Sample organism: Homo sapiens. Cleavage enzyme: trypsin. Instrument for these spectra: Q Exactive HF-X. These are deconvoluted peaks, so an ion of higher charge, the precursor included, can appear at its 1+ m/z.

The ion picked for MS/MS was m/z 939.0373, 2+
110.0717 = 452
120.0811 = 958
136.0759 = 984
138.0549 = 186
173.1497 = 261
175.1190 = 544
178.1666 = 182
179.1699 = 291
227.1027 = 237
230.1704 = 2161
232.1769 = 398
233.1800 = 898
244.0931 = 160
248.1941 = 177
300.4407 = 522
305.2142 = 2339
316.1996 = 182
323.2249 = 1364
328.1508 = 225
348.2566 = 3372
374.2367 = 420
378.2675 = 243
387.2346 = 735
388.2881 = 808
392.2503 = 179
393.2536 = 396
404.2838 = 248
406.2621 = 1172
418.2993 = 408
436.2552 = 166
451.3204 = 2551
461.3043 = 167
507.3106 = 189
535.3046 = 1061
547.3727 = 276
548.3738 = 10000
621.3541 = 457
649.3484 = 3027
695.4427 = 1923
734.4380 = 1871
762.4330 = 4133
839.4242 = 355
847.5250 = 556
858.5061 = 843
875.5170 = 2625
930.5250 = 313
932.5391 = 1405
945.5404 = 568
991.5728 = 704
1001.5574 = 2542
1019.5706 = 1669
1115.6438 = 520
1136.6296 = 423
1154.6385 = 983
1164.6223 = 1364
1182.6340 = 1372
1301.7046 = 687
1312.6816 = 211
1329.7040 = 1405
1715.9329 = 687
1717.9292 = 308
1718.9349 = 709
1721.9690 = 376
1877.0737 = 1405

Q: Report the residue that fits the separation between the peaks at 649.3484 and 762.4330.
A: Observed difference: 113.0846. Matching residue: leucine or isoleucine (L/I). Residue mass: 113.0841.

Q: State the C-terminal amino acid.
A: Lysine, i.e. K.

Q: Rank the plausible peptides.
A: {"[TMTpro]-TENLLGSYFPK[TMTpro]": "near certain"}

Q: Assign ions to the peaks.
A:
ion	m/z
imm(F)	120.08
imm(Y)	136.08
int EN	244.09
cleaved tag	305.21
a1	378.27
b1	406.26
y1	451.32
a2	507.31
b2	535.30
y2	548.37
a3	621.35
b3	649.35
y3	695.44
a4	734.44
b4	762.43
a5	847.53
y4	858.51
b5	875.52
prec-17^2	930.53
b6	932.54
y5	945.54
a7	991.57
b7-18	1001.56
b7	1019.57
y7	1115.64
a8	1154.64
b8-18	1164.62
b8	1182.63
a9	1301.70
b9-17	1312.68
b9	1329.70
prec	1877.07

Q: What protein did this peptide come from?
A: Proteasome activator complex subunit 1 (PSME1, Q06323), residues 25 to 35.